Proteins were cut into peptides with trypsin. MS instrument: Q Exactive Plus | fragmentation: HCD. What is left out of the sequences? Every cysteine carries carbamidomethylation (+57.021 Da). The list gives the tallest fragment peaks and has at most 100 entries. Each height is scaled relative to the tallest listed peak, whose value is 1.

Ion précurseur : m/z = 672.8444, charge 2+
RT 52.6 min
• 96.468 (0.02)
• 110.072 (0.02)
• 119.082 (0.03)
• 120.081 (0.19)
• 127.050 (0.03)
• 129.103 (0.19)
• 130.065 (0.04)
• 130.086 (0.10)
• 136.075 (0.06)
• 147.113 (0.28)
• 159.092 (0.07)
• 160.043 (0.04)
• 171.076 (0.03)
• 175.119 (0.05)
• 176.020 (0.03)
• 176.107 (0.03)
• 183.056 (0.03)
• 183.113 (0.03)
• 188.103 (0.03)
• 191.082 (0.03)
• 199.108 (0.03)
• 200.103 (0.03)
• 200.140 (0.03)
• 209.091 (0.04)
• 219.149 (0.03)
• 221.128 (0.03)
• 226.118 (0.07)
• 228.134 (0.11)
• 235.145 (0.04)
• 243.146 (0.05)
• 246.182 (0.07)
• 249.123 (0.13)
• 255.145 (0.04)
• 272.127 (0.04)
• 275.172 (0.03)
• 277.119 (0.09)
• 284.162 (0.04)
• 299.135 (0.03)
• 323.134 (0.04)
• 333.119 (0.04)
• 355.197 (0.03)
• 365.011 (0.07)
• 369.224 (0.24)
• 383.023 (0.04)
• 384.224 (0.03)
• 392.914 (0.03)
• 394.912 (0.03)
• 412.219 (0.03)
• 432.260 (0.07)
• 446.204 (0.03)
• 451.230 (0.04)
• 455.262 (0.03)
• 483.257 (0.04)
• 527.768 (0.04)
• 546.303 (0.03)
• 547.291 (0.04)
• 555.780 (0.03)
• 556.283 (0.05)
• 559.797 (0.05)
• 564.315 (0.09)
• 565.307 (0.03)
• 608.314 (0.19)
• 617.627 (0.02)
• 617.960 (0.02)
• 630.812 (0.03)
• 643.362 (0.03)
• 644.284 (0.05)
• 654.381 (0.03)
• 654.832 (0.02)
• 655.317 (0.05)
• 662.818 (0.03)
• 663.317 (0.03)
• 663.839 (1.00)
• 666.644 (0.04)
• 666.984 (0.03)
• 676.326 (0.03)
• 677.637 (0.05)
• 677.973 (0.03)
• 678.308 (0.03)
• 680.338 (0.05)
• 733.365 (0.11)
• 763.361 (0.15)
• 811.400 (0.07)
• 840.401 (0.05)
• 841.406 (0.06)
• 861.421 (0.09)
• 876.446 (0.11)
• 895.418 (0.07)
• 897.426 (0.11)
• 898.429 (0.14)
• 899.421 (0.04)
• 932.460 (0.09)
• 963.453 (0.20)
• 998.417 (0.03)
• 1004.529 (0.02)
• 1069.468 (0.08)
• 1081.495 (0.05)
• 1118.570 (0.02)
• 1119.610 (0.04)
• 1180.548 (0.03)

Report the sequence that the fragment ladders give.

The uncharged mass of the precursor at m/z 672.8444 (2+) is 1343.674 Da.

y ions in order from the C-terminus, measured from water plus a proton (19.018):
y1 147.113: +128.095 = K
y2 246.182: +99.069 = V
y3 432.260: +186.078 = W
y4 547.291: +115.031 = D
y5 676.326: +129.035 = E
y6 763.361: +87.035 = S
y7 876.446: +113.085 = L/I
y8 1004.529: +128.083 = K
y9 1118.570: +114.041 = N
The whole peptide (MH+) lies 226.11 above the last y ion, matching a mass that would fit E + P

Reading, N- to C-terminus: (226.11 Da)NKLSEDWVK (unresolved stretches are given as masses). Each L may be isoleucine.

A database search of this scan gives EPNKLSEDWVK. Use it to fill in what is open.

Gap 226.11 -> EP (226.095)
Whole peptide: calculated 1343.672 Da, measured 1343.674.

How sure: firm
Interpreted peaks: 129.103 is y1-H2O | 130.086 is y1-NH3 | 147.113 is y1 | 159.092 is immonium W | 199.108 is a2 | 209.091 is b2-H2O | 246.182 is y2 | 323.134 is b3-H2O | 432.260 is y3 | 451.230 is b4-H2O | 547.291 is y4 | 559.797 is y9^2 | 564.315 is b5-H2O | 565.307 is b5-NH3 | 608.314 is y10^2 | 663.839 is precursor-H2O^2 | 676.326 is y5 | 763.361 is y6 | 876.446 is y7 | 895.418 is b8-H2O | 1004.529 is y8 | 1081.495 is b9-H2O | 1118.570 is y9 | 1180.548 is b10-H2O